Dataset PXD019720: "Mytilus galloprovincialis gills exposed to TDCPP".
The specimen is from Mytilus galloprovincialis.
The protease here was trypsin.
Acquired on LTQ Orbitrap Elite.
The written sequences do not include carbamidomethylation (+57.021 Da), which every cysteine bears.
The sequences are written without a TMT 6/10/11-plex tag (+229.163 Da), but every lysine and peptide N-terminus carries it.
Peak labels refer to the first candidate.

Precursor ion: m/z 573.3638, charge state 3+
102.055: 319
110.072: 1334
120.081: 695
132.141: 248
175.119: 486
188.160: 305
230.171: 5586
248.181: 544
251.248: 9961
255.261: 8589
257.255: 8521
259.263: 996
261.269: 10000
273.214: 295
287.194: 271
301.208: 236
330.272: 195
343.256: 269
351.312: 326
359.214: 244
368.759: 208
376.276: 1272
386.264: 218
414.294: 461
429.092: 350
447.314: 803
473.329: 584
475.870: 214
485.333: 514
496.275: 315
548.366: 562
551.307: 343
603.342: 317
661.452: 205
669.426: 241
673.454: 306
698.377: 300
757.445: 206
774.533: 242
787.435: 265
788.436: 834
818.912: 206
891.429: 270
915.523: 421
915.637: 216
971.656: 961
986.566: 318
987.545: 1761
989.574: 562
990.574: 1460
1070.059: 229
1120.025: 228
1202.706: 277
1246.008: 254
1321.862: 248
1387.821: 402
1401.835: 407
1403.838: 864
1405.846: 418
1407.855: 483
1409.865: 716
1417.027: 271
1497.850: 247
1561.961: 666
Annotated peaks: whole tag = 230.171; b1 = 287.194; y1 = 376.276; y2 = 447.314; y3 = 548.366; y4 = 661.452; y5 = 774.533
Sequence: GANKDLLTAK (90%)
PTMs: only the fixed ones | Elemental formula: C68[13C]12H139N16[15N]3O21 | Theoretical neutral mass: 1717.0707 Da | Bond coverage: 6 of 9 | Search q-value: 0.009 | Protein: Ankyrin repeat domain-containing protein 40 (MGAL_10B088505, A0A8B6DCT4) | Position in protein: 65-74 | Order not fixed by the main ion series: A2-D5